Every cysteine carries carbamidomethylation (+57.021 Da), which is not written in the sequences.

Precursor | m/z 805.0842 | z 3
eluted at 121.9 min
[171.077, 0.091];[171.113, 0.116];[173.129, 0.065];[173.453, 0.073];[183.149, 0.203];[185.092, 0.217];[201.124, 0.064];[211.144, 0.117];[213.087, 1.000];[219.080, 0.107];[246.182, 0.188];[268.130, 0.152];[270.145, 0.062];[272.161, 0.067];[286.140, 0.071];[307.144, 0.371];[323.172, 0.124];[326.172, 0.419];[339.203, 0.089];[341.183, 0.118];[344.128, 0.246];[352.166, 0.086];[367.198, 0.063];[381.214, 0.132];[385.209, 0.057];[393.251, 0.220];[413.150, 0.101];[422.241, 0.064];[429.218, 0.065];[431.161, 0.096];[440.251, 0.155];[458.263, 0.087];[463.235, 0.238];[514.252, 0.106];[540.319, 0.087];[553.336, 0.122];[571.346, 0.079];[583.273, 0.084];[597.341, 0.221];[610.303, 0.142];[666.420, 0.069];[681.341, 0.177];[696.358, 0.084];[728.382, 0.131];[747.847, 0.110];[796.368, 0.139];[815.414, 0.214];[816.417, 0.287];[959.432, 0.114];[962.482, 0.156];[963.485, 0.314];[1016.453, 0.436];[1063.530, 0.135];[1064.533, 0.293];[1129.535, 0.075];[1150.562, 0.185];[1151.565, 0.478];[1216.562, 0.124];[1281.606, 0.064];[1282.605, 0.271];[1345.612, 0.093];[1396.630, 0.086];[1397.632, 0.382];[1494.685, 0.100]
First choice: GLTSVIIPSTVESIGYDAFGVCK - 99%
Share of listed intensity explained: 29%
Cleavages seen: 14 of 22
Residues whose order the peaks leave open: G1-L2, S4-V5, I7-V11, G20-V21, C22-K23
Peak assignments: y2+ at 307.144; y4+ at 463.235; y5+ at 610.303; y6+ at 681.341; y7+ at 796.368; y8+ at 959.432; y9+ at 1016.453; y10+ at 1129.535; y11+ at 1216.562; y12+ at 1345.612; b2+ at 171.113; b3+ at 272.161; b5+ at 458.263; b6+ at 571.346; b4-H2O+ at 341.183; b5-H2O+ at 440.251; b6-H2O+ at 553.336; b7-H2O+ at 666.420; int PST-H2O at 268.130; int PST at 286.140; int PSTV at 385.209; int PSTVE at 514.252
Further peaks fit a co-eluting peptide: LPDMSTFSMGFFVK (2+, m/z 803.89): b2+ at 211.144; y2+ at 246.182; b3+ at 326.172; y3+ at 393.251; y4+ at 540.319; y5+ at 597.341; y6+ at 728.382; y7+ at 815.414; y8+ at 962.482; y9+ at 1063.530; y10+ at 1150.562; y11+ at 1281.606; y12+ at 1396.630

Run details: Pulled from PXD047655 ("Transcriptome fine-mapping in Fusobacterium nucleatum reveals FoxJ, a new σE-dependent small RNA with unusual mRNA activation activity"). Source species: Fusobacterium nucleatum subsp. nucleatum ATCC 23726. Sample conditions: strain: ATCC 23726; material: cells; genome: NZ_CP028109.1. Cleavage enzyme: trypsin. How were the spectra acquired? On Orbitrap Fusion, using HCD.